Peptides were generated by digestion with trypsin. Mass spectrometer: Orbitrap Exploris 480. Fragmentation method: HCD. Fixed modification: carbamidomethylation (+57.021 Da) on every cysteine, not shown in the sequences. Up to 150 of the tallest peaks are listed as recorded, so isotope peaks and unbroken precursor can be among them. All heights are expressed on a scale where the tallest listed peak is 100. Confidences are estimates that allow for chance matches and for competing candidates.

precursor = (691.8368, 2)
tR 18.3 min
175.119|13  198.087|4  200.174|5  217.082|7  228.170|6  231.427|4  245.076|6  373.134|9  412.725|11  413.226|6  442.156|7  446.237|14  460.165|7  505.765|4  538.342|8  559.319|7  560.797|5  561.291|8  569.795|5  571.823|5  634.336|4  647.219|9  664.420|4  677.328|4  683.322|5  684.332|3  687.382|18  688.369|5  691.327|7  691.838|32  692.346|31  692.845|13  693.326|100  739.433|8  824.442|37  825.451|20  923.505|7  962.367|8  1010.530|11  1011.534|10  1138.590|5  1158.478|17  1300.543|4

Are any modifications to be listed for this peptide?
No reportable modification.

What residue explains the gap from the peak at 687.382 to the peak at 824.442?
The interval measures 137.060 and matches histidine (H), residue mass 137.059.

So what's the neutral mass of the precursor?
Subtract 1.00728 from the m/z and multiply the result by 2: 1381.659 Da.

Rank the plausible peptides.
DEQSVHQIAAER (firm)

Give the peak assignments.
824.442 y(7), 691.838 parent^2+, 692.346 parent^2+ 13C, 825.451 y(7) 13C, 687.382 y(6), 446.237 y(4), 175.119 y(1), 692.845 parent^2+ 13C2, 412.725 y(7)^2+, 1010.530 y(9), 1011.534 y(9) 13C, 373.134 b(3), 561.291 y(10)-NH3^2+, 442.156 b(4)-H2O, 923.505 y(8), 460.165 b(4), 217.082 a(2), 559.319 y(5), 413.226 y(7)^2+ 13C, 245.076 b(2), 569.795 y(10)^2+, 1138.590 y(10), 560.797 y(10)-H2O^2+, 683.322 parent-NH3^2+, 505.765 y(9)^2+